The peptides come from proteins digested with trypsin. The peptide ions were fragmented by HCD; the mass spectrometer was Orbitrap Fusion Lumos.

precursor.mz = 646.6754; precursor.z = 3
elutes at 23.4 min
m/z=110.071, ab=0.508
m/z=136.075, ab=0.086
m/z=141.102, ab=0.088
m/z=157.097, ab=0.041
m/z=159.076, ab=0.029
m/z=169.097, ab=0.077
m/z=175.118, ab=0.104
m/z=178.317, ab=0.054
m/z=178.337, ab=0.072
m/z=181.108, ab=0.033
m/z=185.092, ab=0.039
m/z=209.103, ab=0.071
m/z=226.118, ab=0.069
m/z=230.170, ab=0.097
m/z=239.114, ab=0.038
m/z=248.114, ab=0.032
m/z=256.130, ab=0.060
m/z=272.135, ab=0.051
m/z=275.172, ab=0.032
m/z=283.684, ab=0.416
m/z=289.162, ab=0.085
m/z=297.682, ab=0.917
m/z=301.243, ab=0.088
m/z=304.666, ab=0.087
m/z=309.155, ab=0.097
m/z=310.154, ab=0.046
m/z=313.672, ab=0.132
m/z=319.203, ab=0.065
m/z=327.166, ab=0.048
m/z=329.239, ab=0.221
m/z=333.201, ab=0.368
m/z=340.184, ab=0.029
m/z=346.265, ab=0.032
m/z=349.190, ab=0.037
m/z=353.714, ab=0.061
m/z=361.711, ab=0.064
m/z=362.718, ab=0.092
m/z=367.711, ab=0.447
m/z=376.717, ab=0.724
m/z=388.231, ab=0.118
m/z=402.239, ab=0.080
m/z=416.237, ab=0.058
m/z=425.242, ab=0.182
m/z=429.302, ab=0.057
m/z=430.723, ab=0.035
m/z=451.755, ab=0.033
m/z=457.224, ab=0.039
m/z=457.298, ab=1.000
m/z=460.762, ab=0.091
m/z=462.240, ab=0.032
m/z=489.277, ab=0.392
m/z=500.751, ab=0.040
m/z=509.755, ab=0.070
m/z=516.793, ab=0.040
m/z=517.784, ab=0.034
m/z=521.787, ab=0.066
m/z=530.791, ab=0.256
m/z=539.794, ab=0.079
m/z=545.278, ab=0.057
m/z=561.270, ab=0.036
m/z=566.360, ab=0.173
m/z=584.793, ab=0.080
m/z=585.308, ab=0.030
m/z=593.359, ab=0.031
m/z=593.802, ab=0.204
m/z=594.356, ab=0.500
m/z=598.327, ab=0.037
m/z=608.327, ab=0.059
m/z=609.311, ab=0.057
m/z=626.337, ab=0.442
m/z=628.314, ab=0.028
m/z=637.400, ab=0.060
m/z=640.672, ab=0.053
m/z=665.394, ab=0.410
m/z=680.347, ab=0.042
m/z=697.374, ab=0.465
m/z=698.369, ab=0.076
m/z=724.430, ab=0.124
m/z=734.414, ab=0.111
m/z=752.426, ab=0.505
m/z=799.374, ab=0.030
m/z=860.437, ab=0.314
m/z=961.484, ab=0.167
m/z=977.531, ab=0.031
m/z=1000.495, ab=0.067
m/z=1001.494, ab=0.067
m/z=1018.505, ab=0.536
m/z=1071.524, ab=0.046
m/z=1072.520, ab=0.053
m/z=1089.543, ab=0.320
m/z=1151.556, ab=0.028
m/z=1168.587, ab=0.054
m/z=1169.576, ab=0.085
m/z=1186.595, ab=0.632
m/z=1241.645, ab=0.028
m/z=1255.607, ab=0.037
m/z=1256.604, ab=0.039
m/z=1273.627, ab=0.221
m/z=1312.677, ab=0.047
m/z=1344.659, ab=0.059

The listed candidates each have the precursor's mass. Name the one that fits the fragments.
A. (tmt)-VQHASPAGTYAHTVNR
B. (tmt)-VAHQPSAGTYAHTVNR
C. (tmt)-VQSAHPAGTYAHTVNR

The answer is A, (tmt)-VQHASPAGTYAHTVNR.

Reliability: firm, 99%
Interpreted peaks:
imm H 110.071
imm Y 136.075
int(PA-CO) 141.102
int(SP-CO) 157.097
int(AS) 159.076
int(PA) 169.097
y1 175.118
int(HA-CO) 181.108
int(SP) 185.092
int(HA) 209.103
int(PAG) 226.118
intact tag 230.170
int(HT) 239.114
int(ASP) 256.130
y2-NH3 272.135
y2 289.162
b3²⁺ 297.682
a1 301.243
y5-H2O²⁺ 304.666
y5²⁺ 313.672
int(ASPA) 327.166
b1 329.239
b4²⁺ 333.201
y6-H2O²⁺ 340.184
y6²⁺ 349.190
b5-H2O²⁺ 367.711
b5²⁺ 376.717
y3 388.231
b6-H2O²⁺ 416.237
b6²⁺ 425.242
a2 429.302
y7²⁺ 430.723
b7-H2O²⁺ 451.755
b2 457.298
b7²⁺ 460.762
y4 489.277
y9-H2O²⁺ 500.751
y9²⁺ 509.755
b9-H2O²⁺ 530.791
b9²⁺ 539.794
y10²⁺ 545.278
int(PAGTYA) 561.270
a3 566.360
y11-H2O²⁺ 584.793
y11²⁺ 593.802
b3 594.356
y5-H2O 608.327
y5-NH3 609.311
y5 626.337
y12-H2O²⁺ 628.314
a4 637.400
parent-H2O³⁺ 640.672
b4 665.394
y6-NH3 680.347
y6 697.374
a5 724.430
b5-H2O 734.414
b5 752.426
y7 860.437
y8 961.484
b8 977.531
y9-H2O 1000.495
y9-H2O iso1 1001.494
y9 1018.505
y10-H2O 1071.524
y10-NH3 1072.520
y10 1089.543
y11-H2O 1168.587
y11-NH3 1169.576
y11 1186.595
b10 1241.645
y12-H2O 1255.607
y12-NH3 1256.604
y12 1273.627
b11 1312.677
y13 1344.659